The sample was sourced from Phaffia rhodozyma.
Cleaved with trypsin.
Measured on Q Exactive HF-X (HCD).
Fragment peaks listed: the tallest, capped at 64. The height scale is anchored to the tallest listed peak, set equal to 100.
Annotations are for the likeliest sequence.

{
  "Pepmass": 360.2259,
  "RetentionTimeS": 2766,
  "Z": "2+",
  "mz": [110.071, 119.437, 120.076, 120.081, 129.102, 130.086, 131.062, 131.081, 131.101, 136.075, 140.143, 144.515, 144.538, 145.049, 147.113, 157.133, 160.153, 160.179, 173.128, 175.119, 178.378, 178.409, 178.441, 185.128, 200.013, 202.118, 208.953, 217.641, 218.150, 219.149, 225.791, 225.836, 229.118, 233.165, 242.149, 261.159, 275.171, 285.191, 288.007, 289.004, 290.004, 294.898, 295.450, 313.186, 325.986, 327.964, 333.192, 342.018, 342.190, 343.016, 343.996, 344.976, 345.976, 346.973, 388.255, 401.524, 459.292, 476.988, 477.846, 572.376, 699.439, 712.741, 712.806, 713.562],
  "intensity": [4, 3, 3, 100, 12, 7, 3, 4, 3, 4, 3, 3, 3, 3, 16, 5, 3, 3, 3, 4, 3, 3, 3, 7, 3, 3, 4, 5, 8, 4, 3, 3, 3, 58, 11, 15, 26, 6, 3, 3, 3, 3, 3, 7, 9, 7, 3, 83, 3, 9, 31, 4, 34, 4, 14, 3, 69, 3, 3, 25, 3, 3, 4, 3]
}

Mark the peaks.
  147.11 y1 +K
  218.15 y2 +A
  275.17 y3 +G
  388.26 y4 +L
  459.29 y5 +A
  572.38 y6 +L
  261.16 b2 +FL
  129.10 y1-H2O
  130.09 y1-NH3
  233.17 a2
  157.13 LA-CO internal
  185.13 LA internal
  242.15 ALG internal
  313.19 ALGA internal
  120.08 immonium F

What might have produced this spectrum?
FLALGAK
Confidence: high, 99%
Other candidates: none

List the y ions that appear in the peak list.
y1, y2, y3, y4, y5 and y6.

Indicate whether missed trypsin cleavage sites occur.
Count: 0.

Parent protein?
Atp-dependent metallopeptidase hfl (A0A0F7STH1), residues 359 to 365.

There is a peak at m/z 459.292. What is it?
mz=459.292; ion=y5; description=the last 5 residues (ALGAK), charge 1+